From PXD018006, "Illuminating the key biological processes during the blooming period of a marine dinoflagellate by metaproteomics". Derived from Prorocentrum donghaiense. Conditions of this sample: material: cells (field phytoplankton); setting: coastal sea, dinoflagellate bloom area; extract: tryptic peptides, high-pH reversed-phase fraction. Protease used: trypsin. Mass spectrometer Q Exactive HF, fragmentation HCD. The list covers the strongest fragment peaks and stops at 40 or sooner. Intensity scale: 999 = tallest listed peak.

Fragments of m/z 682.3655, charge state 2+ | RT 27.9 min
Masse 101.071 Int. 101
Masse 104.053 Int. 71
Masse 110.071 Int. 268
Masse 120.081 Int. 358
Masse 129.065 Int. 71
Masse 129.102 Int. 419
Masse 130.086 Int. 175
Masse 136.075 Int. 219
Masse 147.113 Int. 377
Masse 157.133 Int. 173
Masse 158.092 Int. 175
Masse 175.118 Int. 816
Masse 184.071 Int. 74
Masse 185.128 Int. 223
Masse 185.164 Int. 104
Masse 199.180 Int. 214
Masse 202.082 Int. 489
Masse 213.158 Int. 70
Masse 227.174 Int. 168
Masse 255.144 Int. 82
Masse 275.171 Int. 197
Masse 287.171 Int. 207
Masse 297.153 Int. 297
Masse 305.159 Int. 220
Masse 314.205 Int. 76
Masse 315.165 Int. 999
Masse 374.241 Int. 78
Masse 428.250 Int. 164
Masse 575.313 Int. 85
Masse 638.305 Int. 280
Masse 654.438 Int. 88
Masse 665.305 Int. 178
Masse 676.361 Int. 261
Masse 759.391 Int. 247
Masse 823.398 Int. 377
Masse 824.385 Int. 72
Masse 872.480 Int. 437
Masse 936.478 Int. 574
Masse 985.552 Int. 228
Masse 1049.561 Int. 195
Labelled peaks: [(101.071, "int GA-CO"), (104.053, "immonium M"), (129.065, "int GA"), (129.102, "y1-H2O"), (130.086, "y1-NH3"), (147.113, "y1"), (184.071, "b2-H2O"), (199.180, "int LI-CO"), (202.082, "b2"), (227.174, "int LI"), (275.171, "y3"), (287.171, "a3"), (297.153, "b3-H2O"), (314.205, "int SLI"), (315.165, "b3"), (374.241, "y4"), (428.250, "b4"), (575.313, "y6"), (676.361, "y7"), (823.398, "y8"), (872.480, "y9-CH4SO"), (936.478, "y9"), (1049.561, "y10")]
Hits:
1. NSLIIM[Oxidation]TSNVGAK - 99%
PTMs: oxidation on M6
Formula: C57H102N16O20S
Calculated mass: 1362.7177 Da
Precursor mass error: -0.9 ppm
Explained intensity: 62%
Bond coverage: 9 of 12
Protein: Clp ATPase C-terminal domain-containing protein (PCOR1329_LOCUS70999, A0ABN9X046)
Residues: 83-95